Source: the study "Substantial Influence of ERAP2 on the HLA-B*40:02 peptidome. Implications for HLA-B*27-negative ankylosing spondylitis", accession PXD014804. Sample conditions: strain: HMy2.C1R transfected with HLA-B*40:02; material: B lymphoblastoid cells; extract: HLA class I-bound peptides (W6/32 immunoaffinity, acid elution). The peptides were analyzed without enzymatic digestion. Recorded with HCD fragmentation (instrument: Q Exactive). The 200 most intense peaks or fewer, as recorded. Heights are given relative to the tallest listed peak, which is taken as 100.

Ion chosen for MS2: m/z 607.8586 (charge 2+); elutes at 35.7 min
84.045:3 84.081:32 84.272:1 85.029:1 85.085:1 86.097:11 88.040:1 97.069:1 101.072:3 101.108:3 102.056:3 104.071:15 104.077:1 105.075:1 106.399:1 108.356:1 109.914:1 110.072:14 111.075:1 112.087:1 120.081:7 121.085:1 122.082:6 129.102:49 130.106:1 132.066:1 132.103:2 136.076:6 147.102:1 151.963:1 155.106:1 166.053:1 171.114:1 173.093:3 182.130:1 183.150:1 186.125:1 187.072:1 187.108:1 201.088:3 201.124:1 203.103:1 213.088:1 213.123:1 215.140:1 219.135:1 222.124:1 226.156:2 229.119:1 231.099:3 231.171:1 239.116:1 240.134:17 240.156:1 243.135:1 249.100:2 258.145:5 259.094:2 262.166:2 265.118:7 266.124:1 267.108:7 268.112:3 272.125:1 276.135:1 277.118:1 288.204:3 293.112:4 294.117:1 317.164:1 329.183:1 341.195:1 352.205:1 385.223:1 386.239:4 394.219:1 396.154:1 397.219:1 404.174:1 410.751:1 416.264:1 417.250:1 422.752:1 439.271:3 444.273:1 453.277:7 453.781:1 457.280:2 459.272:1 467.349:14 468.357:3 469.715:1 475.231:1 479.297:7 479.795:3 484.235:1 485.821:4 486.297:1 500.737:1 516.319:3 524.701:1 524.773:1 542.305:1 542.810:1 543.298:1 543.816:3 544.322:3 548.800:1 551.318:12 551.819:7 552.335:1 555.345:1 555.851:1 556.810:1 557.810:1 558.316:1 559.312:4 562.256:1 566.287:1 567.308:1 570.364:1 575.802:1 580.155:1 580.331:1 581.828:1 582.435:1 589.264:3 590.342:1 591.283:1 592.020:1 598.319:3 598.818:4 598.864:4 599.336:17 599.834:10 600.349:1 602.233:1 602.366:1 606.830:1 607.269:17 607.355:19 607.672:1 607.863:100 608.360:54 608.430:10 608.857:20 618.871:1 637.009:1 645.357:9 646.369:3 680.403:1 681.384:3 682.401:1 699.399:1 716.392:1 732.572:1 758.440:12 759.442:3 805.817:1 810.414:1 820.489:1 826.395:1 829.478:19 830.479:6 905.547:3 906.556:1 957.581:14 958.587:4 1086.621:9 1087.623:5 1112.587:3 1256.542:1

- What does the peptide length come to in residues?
  Residue count: 10.

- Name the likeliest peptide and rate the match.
  KEKAIEVERI
Chance of being right: 99%

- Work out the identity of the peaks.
  84.05 Imm-E-H2O, 84.08 Imm-K-NH3, 85.09 Imm-K-NH3 13C, 86.10 Imm-L/I, 101.11 a1, 102.06 Imm-E, 112.09 Imm-R-NH3, 132.10 y1, 240.13 b2-H2O, 258.15 b2, 288.20 y2, 329.18 internal-EKA, 341.20 b6-H2O++, 385.22 internal-VER, 386.24 b3, 417.25 y3, 439.27 b4-H2O, 457.28 b4, 479.30 y8++, 479.80 y8++ 13C, 516.32 y4, 542.31 b9++, 542.81 b9++ 13C, 543.82 y9++, 544.32 y9++ 13C, 570.36 b5, 598.86 p-H2O++, 599.34 p-NH3++, 599.83 p-NH3++ 13C, 607.86 p++, 608.36 p++ 13C, 608.86 p++ 13C2, 645.36 y5, 681.38 b6-H2O, 699.40 b6, 758.44 y6, 759.44 y6 13C, 829.48 y7, 830.48 y7 13C, 957.58 y8, 958.59 y8 13C, 1086.62 y9, 1087.62 y9 13C

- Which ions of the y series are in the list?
  y1, y2, y3, y4, y5, y6, y7, y8 and y9.

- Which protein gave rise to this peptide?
  Guanylate-binding protein 2 (GBP2, P32456), residues 483 to 492.

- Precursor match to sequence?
  We calculate m/z 607.8588, so the error is -0.3 ppm.

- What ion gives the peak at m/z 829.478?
  At m/z 829.478: y7, corresponding to the last 7 residues (AIEVERI), charge 1+.